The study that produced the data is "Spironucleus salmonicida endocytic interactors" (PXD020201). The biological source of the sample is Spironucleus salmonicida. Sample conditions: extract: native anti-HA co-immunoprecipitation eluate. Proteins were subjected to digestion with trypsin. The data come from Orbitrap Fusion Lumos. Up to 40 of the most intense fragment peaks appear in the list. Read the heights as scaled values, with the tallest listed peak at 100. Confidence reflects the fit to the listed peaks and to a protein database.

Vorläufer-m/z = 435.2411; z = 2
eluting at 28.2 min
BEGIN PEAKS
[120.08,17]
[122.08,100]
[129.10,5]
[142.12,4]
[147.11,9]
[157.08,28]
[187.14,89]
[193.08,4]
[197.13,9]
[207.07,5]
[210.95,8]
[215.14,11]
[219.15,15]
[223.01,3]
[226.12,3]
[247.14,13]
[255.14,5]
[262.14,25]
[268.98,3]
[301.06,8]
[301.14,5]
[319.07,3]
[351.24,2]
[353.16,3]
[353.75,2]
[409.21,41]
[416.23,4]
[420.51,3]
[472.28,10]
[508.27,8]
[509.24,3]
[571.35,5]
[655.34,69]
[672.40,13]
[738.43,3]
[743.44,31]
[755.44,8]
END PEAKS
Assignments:
147.11 y1 +K
262.14 y2 +D
409.21 y3 +F
508.27 y4 +V
655.34 y5 +F
215.14 b2 +TI
129.10 y1-H2O
197.13 b2-H2O
187.14 a2
219.15 internal FV-CO
247.14 internal FV
509.24 internal FVFD
120.08 imm. F
Best candidate: TIFVFDK - 99%
Modified residues: none | Calculated monoisotopic mass: 868.4695 Da | Precursor error: -2.1 ppm | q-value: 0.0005 | Order not shown by the fragments: T1-I2